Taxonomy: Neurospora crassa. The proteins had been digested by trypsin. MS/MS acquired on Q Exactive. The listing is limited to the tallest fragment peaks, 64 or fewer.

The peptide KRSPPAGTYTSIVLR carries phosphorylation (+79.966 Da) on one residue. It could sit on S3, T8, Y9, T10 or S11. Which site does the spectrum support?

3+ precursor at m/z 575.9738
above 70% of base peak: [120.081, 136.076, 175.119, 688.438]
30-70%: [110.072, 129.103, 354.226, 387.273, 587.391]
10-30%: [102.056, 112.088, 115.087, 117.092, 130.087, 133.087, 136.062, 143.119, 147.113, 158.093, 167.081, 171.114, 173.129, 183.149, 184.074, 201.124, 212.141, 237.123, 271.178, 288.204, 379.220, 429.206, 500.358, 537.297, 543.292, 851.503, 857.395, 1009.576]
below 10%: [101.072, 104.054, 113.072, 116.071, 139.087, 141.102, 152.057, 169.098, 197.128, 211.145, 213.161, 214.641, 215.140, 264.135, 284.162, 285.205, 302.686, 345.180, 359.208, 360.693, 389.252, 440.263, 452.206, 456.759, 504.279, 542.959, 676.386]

Position of the modification: S3. Written out: KRS(ph)PPAGTYTSIVLR. The assignment to S3 agrees with b3 at 452.206 and y9 at 1009.576, while the assignment to T8 does not. Fits S3, not Y9: b3 at 452.206, y7 at 851.503 and y9 at 1009.576. Looking at y6 at 688.438, y7 at 851.503 and y9 at 1009.576, the match is with S3, not with T10.

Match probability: 0.99
What each peak is:
112.088	R-NH3 immonium
136.076	Y immonium
141.102	internal PA-CO
158.093	y1-NH3
169.098	internal PA
173.129	internal SI-CO
175.119	y1
201.124	internal SI
213.161	internal IV
271.178	y2-NH3
285.205	b2
288.204	y2
354.226	b3-H3PO4
387.273	y3
429.206	b8-H2O++
452.206	b3
500.358	y4
587.391	y5
676.386	b7-H3PO4
688.438	y6
851.503	y7
1009.576	y9